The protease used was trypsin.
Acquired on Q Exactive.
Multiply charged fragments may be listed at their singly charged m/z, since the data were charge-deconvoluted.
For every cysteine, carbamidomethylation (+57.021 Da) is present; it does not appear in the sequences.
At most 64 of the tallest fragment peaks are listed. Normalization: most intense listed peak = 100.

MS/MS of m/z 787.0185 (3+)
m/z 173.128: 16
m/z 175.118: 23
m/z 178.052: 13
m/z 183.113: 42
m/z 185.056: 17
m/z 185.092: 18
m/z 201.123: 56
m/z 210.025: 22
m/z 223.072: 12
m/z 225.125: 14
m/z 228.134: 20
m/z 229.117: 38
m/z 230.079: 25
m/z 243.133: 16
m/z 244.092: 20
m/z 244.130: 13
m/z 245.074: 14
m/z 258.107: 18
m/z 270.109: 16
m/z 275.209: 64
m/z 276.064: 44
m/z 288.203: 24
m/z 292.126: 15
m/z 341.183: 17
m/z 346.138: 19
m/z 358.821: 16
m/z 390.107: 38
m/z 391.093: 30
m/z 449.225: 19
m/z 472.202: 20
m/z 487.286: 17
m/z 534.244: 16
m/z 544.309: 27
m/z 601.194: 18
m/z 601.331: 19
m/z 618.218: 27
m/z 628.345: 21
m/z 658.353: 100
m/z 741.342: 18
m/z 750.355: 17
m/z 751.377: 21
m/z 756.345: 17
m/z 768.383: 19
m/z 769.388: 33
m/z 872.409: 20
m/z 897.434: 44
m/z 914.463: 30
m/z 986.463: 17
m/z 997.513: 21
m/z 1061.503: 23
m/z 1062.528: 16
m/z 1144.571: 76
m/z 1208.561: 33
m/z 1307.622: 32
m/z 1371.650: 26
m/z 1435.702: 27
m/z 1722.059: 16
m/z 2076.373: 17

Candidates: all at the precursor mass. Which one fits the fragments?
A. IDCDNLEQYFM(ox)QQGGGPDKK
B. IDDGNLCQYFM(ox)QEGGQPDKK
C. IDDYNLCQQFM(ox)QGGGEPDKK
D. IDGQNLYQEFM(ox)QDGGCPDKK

A; IDCDNLEQYFM(ox)QQGGGPDKK.

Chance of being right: 99%
Marked peaks: 275.21 is y2, 487.29 is y4, 544.31 is y5, 601.33 is y6, 658.35 is y7, 914.46 is y9, 1061.50 is y10, 1208.56 is y11, 1371.65 is y12, 750.36 is y13++, 229.12 is b2, 618.22 is b5, 769.39 is y8-NH3, 897.43 is y9-NH3, 449.23 is y9-NH3++, 1144.57 is y11-CH4SO, 1435.70 is y13-CH4SO, 741.34 is y13-H2O++, 601.19 is b5-NH3, 201.12 is a2, 225.13 is LE-H2O internal, 228.13 is NL internal, 230.08 is DN internal, 243.13 is LE internal, 244.13 is DK internal, 258.11 is EQ internal, 270.11 is GPD internal, 276.06 is DC internal, 341.18 is PDK internal, 390.11 is CDN internal, 391.09 is DCD internal, 472.20 is DNLE internal